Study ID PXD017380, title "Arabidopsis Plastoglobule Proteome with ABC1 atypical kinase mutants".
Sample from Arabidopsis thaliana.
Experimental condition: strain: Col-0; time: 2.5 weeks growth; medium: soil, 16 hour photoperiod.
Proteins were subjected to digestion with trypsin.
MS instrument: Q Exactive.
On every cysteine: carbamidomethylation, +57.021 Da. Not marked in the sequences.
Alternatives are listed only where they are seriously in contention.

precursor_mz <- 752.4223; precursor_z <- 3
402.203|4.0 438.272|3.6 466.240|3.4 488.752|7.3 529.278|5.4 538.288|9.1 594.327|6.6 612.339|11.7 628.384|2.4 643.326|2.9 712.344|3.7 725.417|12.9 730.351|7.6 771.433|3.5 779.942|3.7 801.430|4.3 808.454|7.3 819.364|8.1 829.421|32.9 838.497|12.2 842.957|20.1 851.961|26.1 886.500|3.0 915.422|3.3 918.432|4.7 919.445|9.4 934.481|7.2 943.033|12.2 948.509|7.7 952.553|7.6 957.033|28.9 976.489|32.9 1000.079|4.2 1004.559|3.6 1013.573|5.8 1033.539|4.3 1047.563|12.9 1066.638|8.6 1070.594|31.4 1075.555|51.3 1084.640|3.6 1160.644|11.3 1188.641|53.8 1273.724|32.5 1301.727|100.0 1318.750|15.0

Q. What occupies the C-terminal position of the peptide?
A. P, that is, proline.

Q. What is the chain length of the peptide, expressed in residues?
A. Residues: 22.

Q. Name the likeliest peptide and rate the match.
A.
#1 ISRGDGGSVFVLIKEGSPLLNP, 99%

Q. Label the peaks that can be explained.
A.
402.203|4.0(int KEGS) 438.272|3.6(y_4-H2O) 466.240|3.4(?) 488.752|7.3(b_10²⁺) 529.278|5.4(b_5) 538.288|9.1(b_11²⁺) 594.327|6.6(?) 612.339|11.7(?) 628.384|2.4(?) 643.326|2.9(b_7) 712.344|3.7(b_8-H2O) 725.417|12.9(?) 730.351|7.6(b_8) 771.433|3.5(b_15-NH3²⁺) 779.942|3.7(b_15²⁺) 801.430|4.3(a_9) 808.454|7.3(b_16²⁺) 819.364|8.1(?) 829.421|32.9(b_9) 838.497|12.2(?) 842.957|20.1(b_17-H2O²⁺) 851.961|26.1(b_17²⁺) 886.500|3.0(?) 915.422|3.3(?) 918.432|4.7(?) 919.445|9.4(?) 934.481|7.2(?) 943.033|12.2(?) 948.509|7.7(b_19-NH3²⁺) 952.553|7.6(?) 957.033|28.9(b_19²⁺) 976.489|32.9(b_10) 1000.079|4.2(?) 1004.559|3.6(b_20-H2O²⁺) 1013.573|5.8(b_20²⁺) 1033.539|4.3(?) 1047.563|12.9(a_11) 1066.638|8.6(?) 1070.594|31.4(b_21²⁺) 1075.555|51.3(b_11) 1084.640|3.6(?) 1160.644|11.3(a_12) 1188.641|53.8(b_12) 1273.724|32.5(a_13) 1301.727|100.0(b_13) 1318.750|15.0(?)

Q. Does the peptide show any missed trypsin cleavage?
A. Number missed: 2, directly after R3 and K14.

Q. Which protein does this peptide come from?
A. Probable plastid-lipid-associated protein 2, chloroplastic (PAP2, O49629), residues 289 to 310; number of other genes with the same peptide: 2.

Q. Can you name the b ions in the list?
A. b5, b7, b8, b9, b10, b11, b12, b13, b15, b16, b17, b19, b20 and b21.

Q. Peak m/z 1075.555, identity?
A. The ion at m/z 1075.555 is b_11, corresponding to the first 11 residues (ISRGDGGSVFV), charge 1+.